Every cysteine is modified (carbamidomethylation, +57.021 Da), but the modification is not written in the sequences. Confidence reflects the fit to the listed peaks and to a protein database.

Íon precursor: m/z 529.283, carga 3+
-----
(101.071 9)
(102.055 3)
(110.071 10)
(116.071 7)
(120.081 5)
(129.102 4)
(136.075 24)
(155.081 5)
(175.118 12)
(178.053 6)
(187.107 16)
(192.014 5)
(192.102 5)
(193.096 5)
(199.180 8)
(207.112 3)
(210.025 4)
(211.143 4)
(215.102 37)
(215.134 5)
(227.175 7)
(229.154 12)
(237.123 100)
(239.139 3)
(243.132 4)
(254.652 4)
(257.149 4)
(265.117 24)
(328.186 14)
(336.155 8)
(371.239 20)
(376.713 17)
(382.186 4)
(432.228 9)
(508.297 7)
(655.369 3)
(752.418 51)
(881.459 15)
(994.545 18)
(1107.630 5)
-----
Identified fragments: [(129.102, "y1-18"), (101.071, "a1"), (102.055, "immonium E"), (120.081, "immonium F")]
Plausible peptides:
* QQLPLPGEMNAFLK, 0.60
Precursor neutral mass: 1584.827 Da

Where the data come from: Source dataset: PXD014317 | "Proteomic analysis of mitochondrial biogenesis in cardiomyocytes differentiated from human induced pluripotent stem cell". The study covers Homo sapiens and Mus musculus. Experimental condition: material: heart; time: adult (90 days); extract: mitochondria-enriched protein extract. Digestion enzyme: trypsin. Spectra were acquired on Q Exactive.